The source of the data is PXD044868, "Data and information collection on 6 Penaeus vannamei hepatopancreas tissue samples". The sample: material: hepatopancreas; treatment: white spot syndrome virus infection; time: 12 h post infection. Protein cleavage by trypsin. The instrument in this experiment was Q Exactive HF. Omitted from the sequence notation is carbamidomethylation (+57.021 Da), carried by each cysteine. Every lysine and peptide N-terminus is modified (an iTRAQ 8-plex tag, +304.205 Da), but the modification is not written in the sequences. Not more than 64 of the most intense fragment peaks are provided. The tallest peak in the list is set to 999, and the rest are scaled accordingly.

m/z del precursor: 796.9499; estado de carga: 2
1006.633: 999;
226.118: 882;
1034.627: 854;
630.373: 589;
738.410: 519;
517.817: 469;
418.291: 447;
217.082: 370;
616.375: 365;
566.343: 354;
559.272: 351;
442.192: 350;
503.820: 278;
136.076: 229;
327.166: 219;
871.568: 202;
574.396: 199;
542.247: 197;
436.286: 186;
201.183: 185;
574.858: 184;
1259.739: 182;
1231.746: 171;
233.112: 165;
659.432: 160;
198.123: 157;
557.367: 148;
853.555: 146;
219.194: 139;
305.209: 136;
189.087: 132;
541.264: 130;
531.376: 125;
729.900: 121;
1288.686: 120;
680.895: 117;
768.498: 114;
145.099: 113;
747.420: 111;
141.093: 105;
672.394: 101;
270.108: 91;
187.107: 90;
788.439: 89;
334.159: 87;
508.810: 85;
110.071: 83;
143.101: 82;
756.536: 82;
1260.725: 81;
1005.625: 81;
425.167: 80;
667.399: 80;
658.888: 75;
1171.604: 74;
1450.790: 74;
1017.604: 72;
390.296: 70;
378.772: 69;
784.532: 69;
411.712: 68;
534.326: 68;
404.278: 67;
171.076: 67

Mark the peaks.
| m/z | ion |
|---|---|
| 233.112 | y2 +DV |
| 334.159 | y3 +T |
| 559.272 | y5 +PQ |
| 418.291 | b1 +L |
| 574.396 | b2 +R |
| 784.532 | b4 +PL |
| 871.568 | b5 +S |
| 436.286 | b5++ |
| 1034.627 | b6 +Y |
| 517.817 | b6++ |
| 566.343 | b7++ +P |
| 1259.739 | b8 +Q |
| 630.373 | b8++ |
| 680.895 | b9++ +T |
| 738.410 | b10++ +D |
| 541.264 | y5-H2O |
| 542.247 | y5-NH3 |
| 557.367 | b2-NH3 |
| 853.555 | b5-H2O |
| 1017.604 | b6-NH3 |
| 508.810 | b6-H2O++ |
| 729.900 | b10-NH3++ |
| 390.296 | a1 |
| 756.536 | a4 |
| 1006.633 | a6 |
| 1231.746 | a8 |
| 788.439 | precursor-NH3++ |
| 189.087 | internal TD-CO |
| 198.123 | internal PQ-CO |
| 217.082 | internal TD |
| 226.118 | internal PQ |
| 327.166 | internal PQT |
| 442.192 | internal PQTD |
| 136.076 | Imm-Y |
| 305.209 | cleaved tag |

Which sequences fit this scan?
1. LRPLSYPQTDV 99%

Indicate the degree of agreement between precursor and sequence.
Using the theoretical m/z of 796.9511, one obtains an error of -1.5 ppm.

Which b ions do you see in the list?
b1, b2, b4, b5, b6, b7, b8, b9 and b10.

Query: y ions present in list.
y2, y3 and y5.